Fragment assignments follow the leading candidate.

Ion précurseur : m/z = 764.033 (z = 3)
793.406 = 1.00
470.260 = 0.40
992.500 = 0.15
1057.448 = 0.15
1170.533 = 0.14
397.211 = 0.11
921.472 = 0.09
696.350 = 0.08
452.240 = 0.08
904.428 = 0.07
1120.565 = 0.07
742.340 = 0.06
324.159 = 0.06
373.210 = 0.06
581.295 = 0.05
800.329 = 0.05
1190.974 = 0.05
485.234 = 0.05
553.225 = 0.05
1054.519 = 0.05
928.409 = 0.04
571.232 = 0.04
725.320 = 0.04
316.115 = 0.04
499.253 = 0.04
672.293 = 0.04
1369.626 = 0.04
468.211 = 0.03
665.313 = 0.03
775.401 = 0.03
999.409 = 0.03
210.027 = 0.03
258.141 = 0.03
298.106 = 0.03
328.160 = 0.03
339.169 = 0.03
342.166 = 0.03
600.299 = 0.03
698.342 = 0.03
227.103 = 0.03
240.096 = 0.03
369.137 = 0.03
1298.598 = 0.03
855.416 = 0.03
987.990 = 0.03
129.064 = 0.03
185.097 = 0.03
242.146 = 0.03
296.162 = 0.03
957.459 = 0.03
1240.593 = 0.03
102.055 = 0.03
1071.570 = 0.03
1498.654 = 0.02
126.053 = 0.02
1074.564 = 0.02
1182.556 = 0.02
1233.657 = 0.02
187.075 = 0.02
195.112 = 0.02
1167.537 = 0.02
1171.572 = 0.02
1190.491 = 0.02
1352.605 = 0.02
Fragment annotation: {"y3 +PEK": 373.210, "y4 +P": 470.260, "y6 +PE": 696.350, "y7 +P": 793.406, "y7^2+": 397.211, "y8 +Q": 921.472, "y9 +A": 992.500, "y10 +Q": 1120.565, "y11 +L": 1233.657, "y18^2+": 987.990, "b2 +EG": 187.075, "b3 +E": 316.115, "b6 +PSA": 571.232, "b7 +T": 672.293, "b8 +Q": 800.329, "b9 +Q": 928.409, "b10 +E": 1057.448, "b11 +L": 1170.533, "b12 +Q": 1298.598, "b13 +A": 1369.626, "y2-18": 258.141, "y5-18": 581.295, "y7-18": 775.401, "y8-17": 904.428, "y8-18^2+": 452.240, "b3-18": 298.106, "b6-18": 553.225, "b13-17": 1352.605, "a1": 102.055, "internal-PP": 195.112, "internal-EP": 227.103, "internal-PPE": 324.159, "internal-QAQ": 328.160, "internal-PSATQ": 485.234, "internal-QQEL": 499.253}
Peptide candidates:
1. EGEPSATQQELQAQPPEPPEK (prob. 0.99)
PTMs: none | Chemical formula: C97H152N26O38 | Calculated monoisotopic mass: 2289.0761 Da | Share of listed intensity explained: 78% | Bonds covered: 14 of 20 | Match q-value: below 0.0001 | Observed mass: 2289.077 Da | Order not shown by the fragments: E1-G2, P4-A6, P16-E17, P19-K21

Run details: This sample is of Sus scrofa domesticus origin. The sample: material: spermatozoa. Proteins were proteolysed with trypsin. The spectra were recorded on TripleTOF 5600.